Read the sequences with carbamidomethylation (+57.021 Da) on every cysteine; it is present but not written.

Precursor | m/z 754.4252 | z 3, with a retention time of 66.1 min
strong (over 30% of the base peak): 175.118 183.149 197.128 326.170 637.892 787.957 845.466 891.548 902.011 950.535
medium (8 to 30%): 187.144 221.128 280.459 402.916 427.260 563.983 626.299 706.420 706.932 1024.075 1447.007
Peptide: LTFPLDYHLNRPFIFVLR
Estimated confidence: very strong, 99%
Modifications: none
Elemental formula: C111H165N27O24
Mass error: +0.7 ppm
Backbone bonds with an ion: 9 of 17
Protein match: Alpha-2 antiplasmin (Serpinf1, Q68G45)
Precursor neutral mass: 2260.254 Da
Peaks accounted for:
787.957: y12²⁺
950.535: y15²⁺
845.466: y13²⁺
175.118: y1
902.011: y14²⁺
326.170: internal PLD
891.548: y7
637.892: y10²⁺
197.128: b2-H2O
187.144: a2
706.420: y11²⁺
1024.075: y16²⁺
626.299: internal PLDYH

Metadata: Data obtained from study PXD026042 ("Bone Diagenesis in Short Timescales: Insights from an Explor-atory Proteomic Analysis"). Sample: Rattus rattus. Enzymatic digestion was performed using trypsin. Measurements were performed with Q Exactive HF as the instrument.